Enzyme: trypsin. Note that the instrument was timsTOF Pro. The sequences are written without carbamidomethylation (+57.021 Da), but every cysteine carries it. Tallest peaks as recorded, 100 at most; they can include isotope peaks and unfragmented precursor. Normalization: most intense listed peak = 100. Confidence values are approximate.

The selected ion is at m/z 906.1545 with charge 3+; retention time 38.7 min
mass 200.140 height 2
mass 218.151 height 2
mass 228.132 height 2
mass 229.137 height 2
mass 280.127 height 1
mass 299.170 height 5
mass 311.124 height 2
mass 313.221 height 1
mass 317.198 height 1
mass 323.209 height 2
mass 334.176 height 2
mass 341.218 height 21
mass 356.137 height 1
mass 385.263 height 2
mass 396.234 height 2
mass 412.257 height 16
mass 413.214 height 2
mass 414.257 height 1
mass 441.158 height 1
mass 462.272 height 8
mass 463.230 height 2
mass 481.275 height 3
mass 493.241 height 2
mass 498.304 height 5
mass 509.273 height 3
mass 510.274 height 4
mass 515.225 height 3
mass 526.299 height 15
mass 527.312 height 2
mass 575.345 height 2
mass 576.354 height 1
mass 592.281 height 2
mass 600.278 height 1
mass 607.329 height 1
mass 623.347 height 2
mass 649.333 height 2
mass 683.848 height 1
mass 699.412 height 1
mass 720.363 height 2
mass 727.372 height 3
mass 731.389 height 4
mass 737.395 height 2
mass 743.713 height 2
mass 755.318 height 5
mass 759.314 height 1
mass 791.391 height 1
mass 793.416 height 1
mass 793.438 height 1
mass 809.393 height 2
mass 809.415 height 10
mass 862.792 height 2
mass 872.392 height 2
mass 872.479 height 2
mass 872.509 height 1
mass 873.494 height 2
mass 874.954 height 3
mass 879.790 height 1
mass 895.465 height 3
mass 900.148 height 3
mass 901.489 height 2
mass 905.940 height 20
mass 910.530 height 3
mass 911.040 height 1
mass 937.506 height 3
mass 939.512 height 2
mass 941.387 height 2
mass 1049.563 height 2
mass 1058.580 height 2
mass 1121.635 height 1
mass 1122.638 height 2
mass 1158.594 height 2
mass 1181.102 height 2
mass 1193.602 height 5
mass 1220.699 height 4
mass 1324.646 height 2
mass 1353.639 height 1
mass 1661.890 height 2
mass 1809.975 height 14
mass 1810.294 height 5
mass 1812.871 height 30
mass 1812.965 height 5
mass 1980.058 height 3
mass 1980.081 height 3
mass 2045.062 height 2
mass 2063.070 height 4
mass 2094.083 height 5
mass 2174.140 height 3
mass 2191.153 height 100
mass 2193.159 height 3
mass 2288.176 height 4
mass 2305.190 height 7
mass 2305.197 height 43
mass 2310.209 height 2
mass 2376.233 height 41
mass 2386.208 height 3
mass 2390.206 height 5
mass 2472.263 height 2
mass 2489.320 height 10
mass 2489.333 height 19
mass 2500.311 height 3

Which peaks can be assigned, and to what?
218.151	y2 +AK
809.415	y7
937.506	y8 +K
1121.635	y10 +AL
1220.699	y11 +V
1980.058	y18
2094.083	y19 +N
2191.153	y20 +P
2305.197	y21 +N
2376.233	y22 +A
2489.320	y23 +I
228.132	b2 +NI
341.218	b3 +I
412.257	b4 +A
526.299	b5 +N
623.347	b6 +P
737.395	b7 +N
2174.140	y20-NH3
2288.176	y21-NH3
323.209	b3-H2O
509.273	b5-NH3
720.363	b7-NH3
200.140	a2
313.221	a3
498.304	a5
900.148	parent-H2O+++
299.170	internal-IAN
463.230	internal-PLHD
1122.638	y10 13C

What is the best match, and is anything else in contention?
NIIANPNCSTAQLVVALKPLHDEAK
Probability correct: 0.99
Another precursor seems to contribute: AHM(+15.99)ADNVWPAEIPAFK, 2+, precursor 906.94. Ions: b3 356.137, y4 462.272, b7 755.318, b8 941.387